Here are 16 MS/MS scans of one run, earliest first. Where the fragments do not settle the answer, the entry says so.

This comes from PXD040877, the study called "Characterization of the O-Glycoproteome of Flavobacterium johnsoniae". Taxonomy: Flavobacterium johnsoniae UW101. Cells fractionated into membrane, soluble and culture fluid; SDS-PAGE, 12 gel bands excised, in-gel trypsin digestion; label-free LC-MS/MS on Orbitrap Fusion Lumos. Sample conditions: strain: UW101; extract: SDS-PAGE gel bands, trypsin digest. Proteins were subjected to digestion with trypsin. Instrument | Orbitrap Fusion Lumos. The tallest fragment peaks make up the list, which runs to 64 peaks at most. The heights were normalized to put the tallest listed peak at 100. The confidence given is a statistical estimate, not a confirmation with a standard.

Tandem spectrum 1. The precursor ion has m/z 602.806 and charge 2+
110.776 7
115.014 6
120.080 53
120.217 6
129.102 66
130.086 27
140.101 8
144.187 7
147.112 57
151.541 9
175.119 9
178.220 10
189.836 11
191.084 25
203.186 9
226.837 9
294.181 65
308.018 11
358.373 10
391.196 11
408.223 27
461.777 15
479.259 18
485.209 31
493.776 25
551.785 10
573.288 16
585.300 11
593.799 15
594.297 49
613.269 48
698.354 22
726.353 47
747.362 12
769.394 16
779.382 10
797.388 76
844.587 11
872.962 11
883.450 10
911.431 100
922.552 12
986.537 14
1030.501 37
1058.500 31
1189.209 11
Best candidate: (ac)-NRGDQLANFK
Confidence: 80%
Close rivals: something else - 20%
Peak labels: 911.43 is b8, 797.39 is b7, 129.10 is y1-H2O, 294.18 is y2, 147.11 is y1, 120.08 is imm. F, 594.30 is parent-NH3++, 613.27 is b5, 726.35 is b6, 1030.50 is a9, 1058.50 is b9, 485.21 is b4, 130.09 is y1-NH3, 408.22 is y3, 698.35 is a6, 479.26 is y4, 769.39 is a7, 593.80 is parent-H2O++, 391.20 is y3-NH3, 779.38 is b7-H2O

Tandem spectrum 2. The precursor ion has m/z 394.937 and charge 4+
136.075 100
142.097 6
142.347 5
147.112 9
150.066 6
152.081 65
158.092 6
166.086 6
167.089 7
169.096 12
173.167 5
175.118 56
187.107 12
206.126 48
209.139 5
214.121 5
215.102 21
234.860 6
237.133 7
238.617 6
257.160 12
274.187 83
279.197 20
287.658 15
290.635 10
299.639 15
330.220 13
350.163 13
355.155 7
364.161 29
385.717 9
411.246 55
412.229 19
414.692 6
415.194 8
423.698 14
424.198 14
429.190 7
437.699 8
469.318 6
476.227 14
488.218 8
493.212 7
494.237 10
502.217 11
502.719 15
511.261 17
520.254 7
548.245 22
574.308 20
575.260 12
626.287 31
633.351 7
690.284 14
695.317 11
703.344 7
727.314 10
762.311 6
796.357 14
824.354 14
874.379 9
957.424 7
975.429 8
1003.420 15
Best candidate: (ac)-HFRDEFEYHVR
Confidence: 80%
Close rivals: something else - 20%
Peak labels: 136.08 is imm. Y, 274.19 is y2, 152.08 is a1, 175.12 is y1, 411.25 is y3, 206.13 is y3++, 364.16 is b5++, 548.25 is int(FRDE), 574.31 is y4, 287.66 is y4++, 299.64 is b4++, 1003.42 is b7, 257.16 is y2-NH3, 502.22 is b7++, 290.64 is b4-H2O++, 727.31 is b5, 874.38 is b6, 975.43 is a7, 437.70 is b6++, 493.21 is b7-H2O++, 703.34 is y5, 237.13 is int(HV), 355.16 is b5-H2O++, 158.09 is y1-NH3, 209.14 is int(HV-CO)

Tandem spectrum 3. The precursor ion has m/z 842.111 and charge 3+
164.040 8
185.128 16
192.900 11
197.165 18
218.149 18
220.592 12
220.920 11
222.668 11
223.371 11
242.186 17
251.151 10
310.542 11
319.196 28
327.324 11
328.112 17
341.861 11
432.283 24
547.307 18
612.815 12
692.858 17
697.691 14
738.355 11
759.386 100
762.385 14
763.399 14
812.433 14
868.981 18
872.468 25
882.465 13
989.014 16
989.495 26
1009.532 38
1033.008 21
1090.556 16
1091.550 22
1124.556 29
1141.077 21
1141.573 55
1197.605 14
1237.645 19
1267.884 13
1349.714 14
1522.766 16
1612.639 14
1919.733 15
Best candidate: KITTTAEKQHFIDHLPDDITAK at M+2
Confidence: 99%
PTMs: none
Theoretical neutral mass: 2521.3177 Da
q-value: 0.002
Peak labels: 759.39 is y7, 1141.57 is y20++ isotope, 1009.53 is y9, 1124.56 is y10, 319.20 is y3, 989.50 is y17++, 872.47 is y8, 432.28 is y4, 1141.08 is y20++, 1237.65 is y11, 218.15 is y2, 547.31 is y5, 328.11 is int(PDD), 242.19 is b2, 692.86 is y12++, 1090.56 is y19++, 1197.61 is y21++, 882.47 is b15++, 251.15 is int(HL)

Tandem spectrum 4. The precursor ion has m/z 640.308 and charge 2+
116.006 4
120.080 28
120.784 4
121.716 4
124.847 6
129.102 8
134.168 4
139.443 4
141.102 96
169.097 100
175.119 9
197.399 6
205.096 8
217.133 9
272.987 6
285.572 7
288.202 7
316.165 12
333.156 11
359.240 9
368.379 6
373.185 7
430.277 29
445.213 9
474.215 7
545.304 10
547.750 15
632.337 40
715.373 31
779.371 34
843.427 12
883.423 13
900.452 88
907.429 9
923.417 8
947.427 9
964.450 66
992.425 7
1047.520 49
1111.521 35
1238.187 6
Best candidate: (+26)-AAFGQM(ox)SDAALR
Confidence: 85%
Close rivals: something else - 15%
PTMs: an acetaldehyde adduct on the N-terminus and oxidation on M6
Theoretical neutral mass: 1278.6027 Da
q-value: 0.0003
Peak labels: 169.10 is b2, 141.10 is a2, 900.45 is y9-CH4SO, 964.45 is y9, 1047.52 is y10-CH4SO, 632.34 is y6, 1111.52 is y10, 779.37 is y7, 715.37 is y7-CH4SO, 430.28 is y4, 120.08 is imm. F, 547.75 is y10-NH3++, 843.43 is y8-CH4SO, 316.17 is b3, 333.16 is int(FGQ), 545.30 is y5, 907.43 is y8, 947.43 is y9-NH3, 445.21 is y8-H2O++, 175.12 is y1, 359.24 is y3, 205.10 is int(FG), 474.22 is y9-NH3++, 373.19 is b4, 288.20 is y2

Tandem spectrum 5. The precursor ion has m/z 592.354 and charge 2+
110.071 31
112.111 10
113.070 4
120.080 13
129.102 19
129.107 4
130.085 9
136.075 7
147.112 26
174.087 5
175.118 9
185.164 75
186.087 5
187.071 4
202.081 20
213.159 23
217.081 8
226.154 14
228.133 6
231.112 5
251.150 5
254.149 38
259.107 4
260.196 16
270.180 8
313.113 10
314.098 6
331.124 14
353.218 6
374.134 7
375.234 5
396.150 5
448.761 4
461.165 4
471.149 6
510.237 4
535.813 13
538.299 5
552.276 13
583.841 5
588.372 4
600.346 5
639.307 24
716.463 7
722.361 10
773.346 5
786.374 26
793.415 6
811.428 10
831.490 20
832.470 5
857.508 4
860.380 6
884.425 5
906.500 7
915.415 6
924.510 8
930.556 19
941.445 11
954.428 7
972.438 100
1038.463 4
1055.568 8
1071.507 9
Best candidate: (+26)-INVDKNTIIK
Confidence: 45%
Close rivals: something else - 55%
Peak labels: 254.15 is b2, 147.11 is y1, 831.49 is y7, 930.56 is y8, 129.10 is y1-H2O, 260.20 is y2, 226.15 is a2, 112.11 is a1, 811.43 is b7, 130.09 is y1-NH3, 924.51 is b8, 906.50 is b8-H2O, 716.46 is y6, 353.22 is b3, 793.42 is b7-H2O, 583.84 is parent-NH3++, 588.37 is y5

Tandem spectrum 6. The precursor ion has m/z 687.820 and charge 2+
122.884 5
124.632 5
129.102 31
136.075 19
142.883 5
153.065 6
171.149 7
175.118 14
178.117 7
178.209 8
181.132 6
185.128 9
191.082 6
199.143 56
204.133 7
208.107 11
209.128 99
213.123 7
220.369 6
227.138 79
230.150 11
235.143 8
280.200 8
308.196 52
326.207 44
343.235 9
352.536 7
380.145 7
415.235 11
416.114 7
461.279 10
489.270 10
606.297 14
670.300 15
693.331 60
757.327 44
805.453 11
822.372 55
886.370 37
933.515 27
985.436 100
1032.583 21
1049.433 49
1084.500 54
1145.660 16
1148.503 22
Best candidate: (+26)-LSVYESGYQM(ox)R
Confidence: 90%
PTMs: an acetaldehyde adduct on the N-terminus and oxidation on M10
Theoretical neutral mass: 1373.6286 Da
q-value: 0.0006
Peak labels: 985.44 is y8-CH4SO, 209.13 is b2-H2O, 227.14 is b2, 693.33 is y6-CH4SO, 199.14 is a2, 822.37 is y7-CH4SO, 1084.50 is y9-CH4SO, 308.20 is b3-H2O, 1049.43 is y8, 326.21 is b3, 757.33 is y6, 886.37 is y7, 1148.50 is y9, 136.08 is imm. Y, 670.30 is y5, 606.30 is y5-CH4SO, 175.12 is y1, 489.27 is b4, 461.28 is a4, 380.15 is int(YES)

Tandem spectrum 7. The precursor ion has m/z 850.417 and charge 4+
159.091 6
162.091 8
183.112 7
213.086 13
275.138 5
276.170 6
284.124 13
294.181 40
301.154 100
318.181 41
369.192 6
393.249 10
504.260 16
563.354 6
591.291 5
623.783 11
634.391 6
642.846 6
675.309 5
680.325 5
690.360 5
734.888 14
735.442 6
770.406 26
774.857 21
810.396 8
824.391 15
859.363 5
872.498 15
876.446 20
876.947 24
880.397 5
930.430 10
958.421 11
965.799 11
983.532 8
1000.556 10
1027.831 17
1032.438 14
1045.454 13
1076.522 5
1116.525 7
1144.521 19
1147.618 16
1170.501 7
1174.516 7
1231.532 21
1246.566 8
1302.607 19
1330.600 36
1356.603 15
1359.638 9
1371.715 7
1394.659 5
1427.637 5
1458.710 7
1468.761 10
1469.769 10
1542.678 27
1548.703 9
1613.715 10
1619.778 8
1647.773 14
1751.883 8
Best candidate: (+26)-YKWSVSGDREDAAGVPDAPSHFQHTAGLVFK
Confidence: 90%
PTMs: an acetaldehyde adduct on the N-terminus
Theoretical neutral mass: 3397.6480 Da
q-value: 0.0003
Peak labels: 301.15 is b2-NH3, 318.18 is b2, 294.18 is y2, 770.41 is y14++, 876.95 is y16++ isotope, 774.86 is b14++, 876.45 is y16++, 1027.83 is y29+++, 504.26 is b3, 1147.62 is y10, 824.39 is b15++, 872.50 is y8, 1647.77 is b15, 734.89 is y13++, 213.09 is int(PD), 284.12 is int(PDA), 965.80 is y28+++, 1469.77 is y13 isotope, 1000.56 is y9, 393.25 is y3, 930.43 is b17++, 1468.76 is y13, 1548.70 is b14, 1751.88 is y16, 162.09 is a1, 1619.78 is a15, 983.53 is y9-NH3, 1371.72 is y12, 634.39 is y6, 642.85 is y11++, 159.09 is imm. W, 735.44 is y7, 276.17 is y2-H2O, 563.35 is y5, 675.31 is b11++, 690.36 is b5, 591.29 is b4

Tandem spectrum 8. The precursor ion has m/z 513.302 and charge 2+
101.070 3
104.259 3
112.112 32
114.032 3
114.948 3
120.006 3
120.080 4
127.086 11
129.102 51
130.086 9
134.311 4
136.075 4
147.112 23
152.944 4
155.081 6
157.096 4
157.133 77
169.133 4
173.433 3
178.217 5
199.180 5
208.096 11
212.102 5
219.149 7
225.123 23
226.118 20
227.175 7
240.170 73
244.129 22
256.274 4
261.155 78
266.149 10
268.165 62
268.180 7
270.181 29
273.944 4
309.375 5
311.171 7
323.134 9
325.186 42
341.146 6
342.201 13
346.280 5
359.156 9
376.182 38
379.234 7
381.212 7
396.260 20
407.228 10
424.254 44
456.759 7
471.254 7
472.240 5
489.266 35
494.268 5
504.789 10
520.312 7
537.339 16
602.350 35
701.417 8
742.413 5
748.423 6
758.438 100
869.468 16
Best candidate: (+26)-LQGVLLDNK
Confidence: 90%
PTMs: an acetaldehyde adduct on the N-terminus
Theoretical neutral mass: 1024.5917 Da
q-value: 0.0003
Peak labels: 758.44 is y7, 261.16 is y2, 240.17 is a2, 268.17 is b2, 129.10 is y1-H2O, 424.25 is b4, 325.19 is b3, 376.18 is y3, 602.35 is y5, 489.27 is y4, 112.11 is a1, 270.18 is int(GVL), 147.11 is y1, 244.13 is y2-NH3, 396.26 is a4, 869.47 is y8-NH3, 537.34 is b5, 342.20 is int(LLD), 504.79 is parent-NH3++, 407.23 is b4-NH3, 359.16 is y3-NH3, 130.09 is y1-NH3, 701.42 is y6, 227.18 is int(LL), 520.31 is b5-NH3, 471.25 is y4-H2O, 748.42 is b7-NH3, 472.24 is y4-NH3, 199.18 is int(LL-CO), 157.10 is int(GV), 101.07 is imm. Q

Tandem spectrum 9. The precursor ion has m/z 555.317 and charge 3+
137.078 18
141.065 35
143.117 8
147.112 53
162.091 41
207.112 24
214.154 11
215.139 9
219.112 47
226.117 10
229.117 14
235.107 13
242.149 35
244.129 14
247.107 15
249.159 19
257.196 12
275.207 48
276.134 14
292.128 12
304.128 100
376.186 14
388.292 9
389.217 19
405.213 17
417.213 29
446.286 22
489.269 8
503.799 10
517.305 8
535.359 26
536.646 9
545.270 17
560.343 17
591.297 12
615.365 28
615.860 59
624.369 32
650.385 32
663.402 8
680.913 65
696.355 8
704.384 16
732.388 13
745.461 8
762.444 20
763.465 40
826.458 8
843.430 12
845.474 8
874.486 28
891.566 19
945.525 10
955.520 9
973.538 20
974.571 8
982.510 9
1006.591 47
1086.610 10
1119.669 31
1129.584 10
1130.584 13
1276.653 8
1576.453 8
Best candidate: (+26)-GGYLQIDKLDFIKK
Confidence: 90%
PTMs: an acetaldehyde adduct on the N-terminus
Theoretical neutral mass: 1662.9345 Da
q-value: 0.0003
Peak labels: 304.13 is b3, 680.91 is y11++, 615.86 is y10-NH3++, 147.11 is y1, 275.21 is y2, 1006.59 is y8, 763.47 is y6, 242.15 is int(LQ), 141.07 is b2, 650.39 is y5, 624.37 is y10++, 1119.67 is y9, 417.21 is b4, 615.37 is y10-H2O++, 535.36 is y4, 446.29 is y7++, 762.44 is y12++, 891.57 is y7, 389.22 is a4, 545.27 is b5, 560.34 is y9++, 405.21 is int(YLQ), 244.13 is int(DK), 376.19 is int(LDF), 276.13 is a3, 229.12 is int(ID), 1130.58 is b10 isotope, 257.20 is y2-H2O, 214.15 is int(LQ-CO), 503.80 is y8++, 1129.58 is b10, 388.29 is y3, 489.27 is int(LDFI), 745.46 is y6-H2O, 1276.65 is b11

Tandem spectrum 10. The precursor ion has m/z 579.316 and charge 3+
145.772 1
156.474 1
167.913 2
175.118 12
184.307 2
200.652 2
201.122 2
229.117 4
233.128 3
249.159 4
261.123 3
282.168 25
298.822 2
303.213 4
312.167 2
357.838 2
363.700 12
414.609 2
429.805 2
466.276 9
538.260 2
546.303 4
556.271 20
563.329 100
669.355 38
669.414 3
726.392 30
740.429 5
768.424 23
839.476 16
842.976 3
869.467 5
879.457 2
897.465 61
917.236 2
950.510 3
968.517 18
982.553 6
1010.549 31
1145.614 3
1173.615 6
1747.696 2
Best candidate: (ac)-ERLDLVELYPYKR
Confidence: 80%
Close rivals: something else - 20%
Peak labels: 563.33 is y4, 897.47 is b7, 669.36 is b5, 1010.55 is b8, 726.39 is y5, 282.17 is y4++, 768.42 is b6, 556.27 is b4, 968.52 is y7, 839.48 is y6, 363.70 is y5++, 175.12 is y1, 466.28 is y3, 982.55 is a8, 1173.62 is b9, 869.47 is a7, 740.43 is a6, 229.12 is int(LD), 546.30 is y4-NH3, 303.21 is y2, 1145.61 is a9, 950.51 is y7-H2O, 233.13 is int(YP-CO), 261.12 is int(YP), 201.12 is int(LD-CO), 879.46 is b7-H2O, 538.26 is b4-H2O

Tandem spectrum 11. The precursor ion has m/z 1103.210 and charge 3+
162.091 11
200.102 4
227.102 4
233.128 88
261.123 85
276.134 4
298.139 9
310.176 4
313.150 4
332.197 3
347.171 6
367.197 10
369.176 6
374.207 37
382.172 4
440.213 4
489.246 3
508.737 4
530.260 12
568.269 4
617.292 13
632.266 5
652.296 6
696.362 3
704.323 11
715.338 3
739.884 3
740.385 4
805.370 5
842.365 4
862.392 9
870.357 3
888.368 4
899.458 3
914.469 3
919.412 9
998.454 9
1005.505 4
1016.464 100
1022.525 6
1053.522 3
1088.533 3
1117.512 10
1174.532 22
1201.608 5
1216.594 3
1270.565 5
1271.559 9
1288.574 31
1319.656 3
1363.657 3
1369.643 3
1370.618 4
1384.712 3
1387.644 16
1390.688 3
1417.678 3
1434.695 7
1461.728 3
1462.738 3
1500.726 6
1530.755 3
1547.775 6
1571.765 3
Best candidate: (+26)-AYLYDNKKPEAAAQFALVNGTPGGTSSYGYK
Confidence: 85%
Close rivals: something else - 15%
PTMs: an acetaldehyde adduct on the N-terminus
Theoretical neutral mass: 3306.6197 Da
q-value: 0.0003
Peak labels: 1016.46 is y10, 233.13 is a2, 261.12 is b2, 374.21 is b3, 1288.57 is y13, 1174.53 is y12, 1387.64 is y14, 617.29 is y5, 530.26 is y4, 704.32 is y6, 1117.51 is y11, 367.20 is y3, 862.39 is y8, 998.45 is y10-H2O, 1271.56 is y13-NH3, 298.14 is int(PEA), 919.41 is y9, 1022.53 is b8, 347.17 is int(AQF), 1500.73 is y15, 652.30 is b5, 369.18 is int(PEAA), 1270.57 is y13-H2O, 805.37 is y7, 1370.62 is y14-NH3, 508.74 is y10++, 227.10 is int(PE), 200.10 is int(AQ), 1005.51 is b8-NH3, 440.21 is int(YLY), 310.18 is y2, 568.27 is int(PEAAAQ), 276.13 is int(QF), 313.15 is int(GTPG), 332.20 is int(FAL), 1571.77 is y16, 1462.74 is b13 isotope, 1461.73 is b13, 1319.66 is b11, 1390.69 is b12, 1369.64 is y14-H2O

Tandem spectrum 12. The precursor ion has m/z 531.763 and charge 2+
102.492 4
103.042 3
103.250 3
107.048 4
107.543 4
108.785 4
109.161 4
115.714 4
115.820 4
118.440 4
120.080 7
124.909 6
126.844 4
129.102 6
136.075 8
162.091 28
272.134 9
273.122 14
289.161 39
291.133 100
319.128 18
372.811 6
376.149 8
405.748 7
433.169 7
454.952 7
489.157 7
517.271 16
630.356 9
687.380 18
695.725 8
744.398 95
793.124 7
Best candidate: (+26)-EYGGLLDNR
Confidence: 90%
PTMs: an acetaldehyde adduct on the N-terminus
Theoretical neutral mass: 1061.5142 Da
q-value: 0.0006
Peak labels: 291.13 is a2, 744.40 is y7, 289.16 is y2, 687.38 is y6, 319.13 is b2, 517.27 is y4, 272.13 is y2-NH3, 630.36 is y5, 376.15 is b3, 136.08 is imm. Y, 433.17 is b4

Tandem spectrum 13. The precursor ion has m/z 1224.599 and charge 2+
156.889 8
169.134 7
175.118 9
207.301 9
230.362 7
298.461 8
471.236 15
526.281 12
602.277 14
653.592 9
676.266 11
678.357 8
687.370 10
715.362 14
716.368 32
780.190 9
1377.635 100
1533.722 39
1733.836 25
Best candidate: (+26)-KMNAMISLGVPYSAQDVENAQR
Confidence: 35%
Close rivals: something else - 65%
Peak labels: 1377.64 is y12, 1533.72 is y14, 716.37 is y6, 1733.84 is y16, 471.24 is b4, 715.36 is b6, 602.28 is b5, 687.37 is a6, 175.12 is y1

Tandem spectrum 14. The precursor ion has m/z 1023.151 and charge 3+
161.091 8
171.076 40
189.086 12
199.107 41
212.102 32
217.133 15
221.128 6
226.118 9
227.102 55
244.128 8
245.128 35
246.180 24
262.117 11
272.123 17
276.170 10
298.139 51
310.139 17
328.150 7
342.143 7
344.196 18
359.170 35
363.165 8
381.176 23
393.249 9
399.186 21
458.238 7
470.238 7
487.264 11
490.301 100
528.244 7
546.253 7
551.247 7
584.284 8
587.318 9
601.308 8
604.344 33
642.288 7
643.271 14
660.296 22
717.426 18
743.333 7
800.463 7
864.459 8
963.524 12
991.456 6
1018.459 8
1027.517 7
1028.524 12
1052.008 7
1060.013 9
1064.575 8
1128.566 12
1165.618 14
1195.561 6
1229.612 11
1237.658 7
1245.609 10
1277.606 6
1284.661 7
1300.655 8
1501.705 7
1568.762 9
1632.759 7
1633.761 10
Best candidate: TSTPEATFNPNFKNW(diox)ATTYM(ox)INPFVK
Confidence: 85%
Close rivals: something else - 15%
PTMs: dioxidation on W15 and oxidation on M20
Theoretical neutral mass: 3066.4433 Da
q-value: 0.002
Peak labels: 490.30 is y4, 298.14 is int(PEA), 171.08 is b2-H2O, 359.17 is int(FNP), 604.34 is y5, 246.18 is y2, 660.30 is int(PEATFN), 399.19 is int(TPEA), 344.20 is int(PFV), 717.43 is y6, 272.12 is b3-H2O, 310.14 is int(TPE-H2O), 1165.62 is y10-CH4SO, 189.09 is b2, 963.52 is y8-CH4SO, 1128.57 is y9, 1229.61 is y10, 487.26 is int(PNFK), 1633.76 is y13 isotope, 587.32 is y5-NH3, 1568.76 is y13-CH4SO, 393.25 is y3, 1060.01 is y17++, 864.46 is y7, 363.17 is int(TFN), 1064.58 is y9-CH4SO, 601.31 is int(PNFKN), 161.09 is a2, 1300.66 is y11, 328.15 is int(TPE), 1632.76 is y13, 1027.52 is y8, 1501.71 is y12-NH3, 458.24 is int(NPFV), 546.25 is int(PEATF), 800.46 is y7-CH4SO

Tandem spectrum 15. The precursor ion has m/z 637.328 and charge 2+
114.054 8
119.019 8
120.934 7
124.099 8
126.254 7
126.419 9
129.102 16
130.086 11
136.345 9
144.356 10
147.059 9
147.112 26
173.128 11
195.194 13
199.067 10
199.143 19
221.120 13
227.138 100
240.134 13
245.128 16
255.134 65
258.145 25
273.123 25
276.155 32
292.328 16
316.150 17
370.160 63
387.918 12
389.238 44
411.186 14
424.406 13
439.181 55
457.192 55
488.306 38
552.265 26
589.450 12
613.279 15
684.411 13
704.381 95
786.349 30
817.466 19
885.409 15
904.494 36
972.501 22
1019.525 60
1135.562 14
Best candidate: (+26)-LDDSITDVIEK
Confidence: 90%
PTMs: an acetaldehyde adduct on the N-terminus
Theoretical neutral mass: 1272.6449 Da
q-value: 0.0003
Peak labels: 227.14 is a2, 704.38 is y6, 255.13 is b2, 370.16 is b3, 1019.53 is y9, 457.19 is b4, 439.18 is b4-H2O, 389.24 is y3, 488.31 is y4, 904.49 is y8, 276.16 is y2, 786.35 is b7, 552.27 is b5-H2O, 147.11 is y1, 258.15 is y2-H2O, 817.47 is y7, 316.15 is int(DSI), 129.10 is y1-H2O, 130.09 is y1-NH3

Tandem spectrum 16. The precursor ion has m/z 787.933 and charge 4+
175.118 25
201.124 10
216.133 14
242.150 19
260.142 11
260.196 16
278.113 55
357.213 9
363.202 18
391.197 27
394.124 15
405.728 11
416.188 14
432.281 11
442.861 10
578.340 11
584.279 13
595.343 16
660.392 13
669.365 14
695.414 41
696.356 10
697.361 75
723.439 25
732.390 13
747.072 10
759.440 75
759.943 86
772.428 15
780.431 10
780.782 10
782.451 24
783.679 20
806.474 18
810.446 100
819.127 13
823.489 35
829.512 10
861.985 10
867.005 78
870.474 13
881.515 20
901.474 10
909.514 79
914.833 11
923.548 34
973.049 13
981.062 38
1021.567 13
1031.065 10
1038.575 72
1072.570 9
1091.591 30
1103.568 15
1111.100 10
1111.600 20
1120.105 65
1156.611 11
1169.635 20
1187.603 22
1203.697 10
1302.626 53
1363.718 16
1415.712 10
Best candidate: DSGRPALIVYDDLSKQAVAYREVSLLLR at M+1
Confidence: 99%
PTMs: none
Theoretical neutral mass: 3146.7088 Da
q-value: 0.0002
Peak labels: 810.45 is b8, 759.94 is y13++ isotope, 909.51 is b9, 867.01 is y15++, 697.36 is b7, 759.44 is y13++, 1038.58 is y18++, 1120.11 is y19++, 1302.63 is b12, 695.41 is y12++, 981.06 is y17++, 823.49 is y14++, 923.55 is y16++, 175.12 is y1, 782.45 is a8, 1187.60 is b11, 881.52 is a9, 1169.64 is y20++, 1111.60 is y19-NH3++, 242.15 is int(AVA), 394.12 is int(YDD), 216.13 is int(SK), 416.19 is b4, 669.37 is a7, 584.28 is b6, 578.34 is y15+++, 405.73 is b8++, 1111.10 is y19-H2O++, 1415.71 is b13, 747.07 is y19+++, 829.51 is y7, 201.12 is int(LS), 1072.57 is b10